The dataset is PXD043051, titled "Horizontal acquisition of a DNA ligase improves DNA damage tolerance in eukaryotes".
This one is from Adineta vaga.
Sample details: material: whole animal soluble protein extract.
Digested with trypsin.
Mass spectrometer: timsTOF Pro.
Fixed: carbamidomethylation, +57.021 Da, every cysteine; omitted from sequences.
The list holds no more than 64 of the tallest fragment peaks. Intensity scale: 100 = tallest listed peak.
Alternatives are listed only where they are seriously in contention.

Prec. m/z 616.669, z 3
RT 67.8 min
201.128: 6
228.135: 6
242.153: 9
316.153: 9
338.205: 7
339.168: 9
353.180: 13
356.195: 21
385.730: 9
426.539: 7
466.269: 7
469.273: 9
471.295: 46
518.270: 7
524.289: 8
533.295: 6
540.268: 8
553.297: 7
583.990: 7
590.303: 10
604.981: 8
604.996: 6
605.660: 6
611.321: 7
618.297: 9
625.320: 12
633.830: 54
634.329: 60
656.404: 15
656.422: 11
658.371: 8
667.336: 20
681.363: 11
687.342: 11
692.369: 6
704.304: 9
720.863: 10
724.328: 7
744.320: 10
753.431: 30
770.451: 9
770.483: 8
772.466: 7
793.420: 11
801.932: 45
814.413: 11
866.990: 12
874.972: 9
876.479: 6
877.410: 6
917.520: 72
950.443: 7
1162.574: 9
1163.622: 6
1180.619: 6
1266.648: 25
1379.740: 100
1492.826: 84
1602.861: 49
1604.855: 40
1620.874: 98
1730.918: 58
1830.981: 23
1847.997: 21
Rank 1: VQQLLSDFFNGKPLNK
Assignment confidence: 99%
Modifications: none
Measured neutral mass: 1846.985 Da
Residues the ladder does not order: D7-F8, G11-K12, P13-K16
Peak assignments:
y(12) 1379.740
y(14) 1620.874
y(13) 1492.826
y(8) 917.520
y(11)^2 iso1 634.329
y(15)-H2O 1730.918
y(11)^2 633.830
y(14)-H2O 1602.861
y(4) 471.295
y(14)-H2O^2 801.932
y(7)-NH3 753.431
y(11) 1266.648
parent 1847.997
b(3) 356.195
y(6) 656.404
y(11)-NH3^2 625.320
y(12)-H2O^2 681.363
y(10)^2 590.303
int(LSD) 316.153
int(QL) 242.153
y(7)^2 385.730
y(15)^2 874.972
y(10)-NH3 1162.574
b(4) 469.273
y(7) 770.451
b(3)-NH3 339.168
y(9)-NH3^2 524.289
b(2) 228.135